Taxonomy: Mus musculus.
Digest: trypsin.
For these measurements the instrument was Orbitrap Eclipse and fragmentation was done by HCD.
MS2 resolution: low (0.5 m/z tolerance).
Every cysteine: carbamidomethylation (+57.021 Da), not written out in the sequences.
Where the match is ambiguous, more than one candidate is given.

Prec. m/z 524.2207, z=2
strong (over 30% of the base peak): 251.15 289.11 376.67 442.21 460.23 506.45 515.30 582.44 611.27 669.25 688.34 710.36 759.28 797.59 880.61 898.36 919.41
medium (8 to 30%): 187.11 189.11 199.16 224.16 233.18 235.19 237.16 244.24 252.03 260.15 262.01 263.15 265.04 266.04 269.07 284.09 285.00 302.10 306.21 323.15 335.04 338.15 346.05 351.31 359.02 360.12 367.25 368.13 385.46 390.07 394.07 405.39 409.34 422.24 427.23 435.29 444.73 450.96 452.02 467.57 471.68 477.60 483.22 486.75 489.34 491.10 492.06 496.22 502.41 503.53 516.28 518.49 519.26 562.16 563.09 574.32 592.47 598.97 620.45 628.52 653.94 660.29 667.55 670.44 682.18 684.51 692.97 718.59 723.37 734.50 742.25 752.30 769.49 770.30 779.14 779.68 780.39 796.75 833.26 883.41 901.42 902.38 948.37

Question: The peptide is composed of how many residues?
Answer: A total of 10 residues.

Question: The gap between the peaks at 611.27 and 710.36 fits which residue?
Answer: For a gap of 99.09, the match is valine (V), with residue mass 99.07.

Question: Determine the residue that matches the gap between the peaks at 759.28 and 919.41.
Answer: With a residue mass of 160.03, cysteine (C) with carbamidomethylation matches the gap of 160.13.

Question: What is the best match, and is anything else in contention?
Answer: {"GACANHVSTM": "near certain"}

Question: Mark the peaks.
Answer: 251.15 = y2, 710.36 = b7, 759.28 = y7, 919.41 = y8, 460.23 = y8 2+, 515.30 = prec-H2O 2+, 898.36 = b9, 611.27 = b6, 289.11 = b3, 688.34 = y6, 574.32 = y5, 901.42 = y8-H2O, 338.15 = y3, 360.12 = b4

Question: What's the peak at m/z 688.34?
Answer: The peak at m/z 688.34 is the ion y6, which here means the last 6 residues (NHVSTM), charge 1+.

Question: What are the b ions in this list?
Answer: b3, b4, b6, b7 and b9.

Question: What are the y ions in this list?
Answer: y2, y3, y5, y6, y7 and y8.